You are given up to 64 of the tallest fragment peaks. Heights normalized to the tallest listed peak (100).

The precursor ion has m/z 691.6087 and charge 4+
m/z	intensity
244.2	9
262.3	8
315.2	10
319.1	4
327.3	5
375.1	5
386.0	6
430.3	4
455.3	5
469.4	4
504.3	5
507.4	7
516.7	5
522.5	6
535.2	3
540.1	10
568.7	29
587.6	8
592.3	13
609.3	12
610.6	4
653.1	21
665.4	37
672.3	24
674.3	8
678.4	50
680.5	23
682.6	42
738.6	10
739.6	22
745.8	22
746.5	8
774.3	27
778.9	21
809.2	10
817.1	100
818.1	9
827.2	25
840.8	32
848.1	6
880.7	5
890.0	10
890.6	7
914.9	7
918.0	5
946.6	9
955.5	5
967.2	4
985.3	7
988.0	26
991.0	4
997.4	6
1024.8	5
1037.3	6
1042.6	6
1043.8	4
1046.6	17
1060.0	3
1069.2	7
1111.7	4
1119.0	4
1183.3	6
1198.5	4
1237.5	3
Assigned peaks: 244.2 is y2 | 315.2 is y3 | 430.3 is y4 | 609.3 is y12(2+) or b11-H2O(2+) | 665.4 is b19(3+) | 672.3 is y6 | 682.6 is b12(2+) | 745.8 is b21(3+) | 774.3 is b14(2+) | 778.9 is b22(3+) | 809.2 is b15-H2O(2+) | 817.1 is b23(3+) | 840.8 is b24(3+) | 890.0 is b17(2+) | 946.6 is b18(2+) | 988.0 is b19-H2O(2+) | 1042.6 is y10 | 1046.6 is b20(2+) | 1111.7 is y11-H2O
Possible sequences:
1. NHEEEVKGLQAQIASSGLTVE[Methyl]VDAPK (0.80)
2. NHEEEVKGLQAQIASSGLTVEVD[Methyl]APK (0.05)
3. another sequence or form (0.15)
Protein match: Keratin, type I cytoskeletal 18 (KRT18, P05783)
Measured neutral mass: 2762.406 Da

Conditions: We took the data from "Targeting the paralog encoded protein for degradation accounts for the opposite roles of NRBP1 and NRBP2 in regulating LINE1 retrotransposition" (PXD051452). Species of origin: Homo sapiens. Sample conditions: strain: MCF-7; material: cells; extract: immunoprecipitate, in-gel trypsin digest. enzyme=trypsin. Low-resolution MS/MS; allow 0.5 m/z on fragment masses.